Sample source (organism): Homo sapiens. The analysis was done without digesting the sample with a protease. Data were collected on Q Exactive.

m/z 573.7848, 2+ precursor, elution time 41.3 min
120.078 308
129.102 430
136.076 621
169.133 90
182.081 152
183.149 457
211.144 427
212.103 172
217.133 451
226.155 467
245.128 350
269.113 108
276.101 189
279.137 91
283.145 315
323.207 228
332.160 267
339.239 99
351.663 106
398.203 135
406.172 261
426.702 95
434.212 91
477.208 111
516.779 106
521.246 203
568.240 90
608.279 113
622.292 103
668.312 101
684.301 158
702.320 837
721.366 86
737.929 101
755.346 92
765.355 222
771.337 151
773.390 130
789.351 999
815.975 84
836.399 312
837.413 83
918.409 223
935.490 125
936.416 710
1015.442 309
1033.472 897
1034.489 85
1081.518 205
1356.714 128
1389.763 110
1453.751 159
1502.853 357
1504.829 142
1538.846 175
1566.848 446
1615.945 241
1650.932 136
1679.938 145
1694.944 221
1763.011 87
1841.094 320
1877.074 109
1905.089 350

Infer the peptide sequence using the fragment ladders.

Precursor m/z = 573.7848, charge = 2+, neutral mass = 1145.555 Da.

The y ions, taken from the C-terminus, build up from water plus a proton (19.018):
y1 182.081: +163.063 = Y
y2 269.113: +87.032 = S
y3 406.172: +137.059 = H
y4 477.208: +71.036 = A
y6 702.320: +225.112 = possibly P + Q (order not shown)
y7 789.351: +87.031 = S
y8 936.416: +147.065 = F
y9 1033.472: +97.056 = P
Mass difference, last y ion to MH+: 113.09 = L/I

What the steps support is LPFS<225.112>AHSY; they leave the rest open. Leu and Ile weigh the same, so both are written L.

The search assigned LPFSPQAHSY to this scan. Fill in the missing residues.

Gap 225.112 -> PQ (225.111)
The whole peptide comes to 1145.551 Da, against 1145.555 measured.

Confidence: 0.99
Assigned peaks:
* 136.076 = imm(Y)
* 182.081 = y1
* 183.149 = a2
* 211.144 = b2
* 217.133 = int. PF-CO
* 245.128 = int. PF
* 269.113 = y2
* 332.160 = int. PFS
* 351.663 = y6(2+)
* 406.172 = y3
* 434.212 = int. PQAH
* 477.208 = y4
* 521.246 = int. PQAHS
* 702.320 = y6
* 771.337 = y7-H2O
* 789.351 = y7
* 918.409 = y8-H2O
* 936.416 = y8
* 1033.472 = y9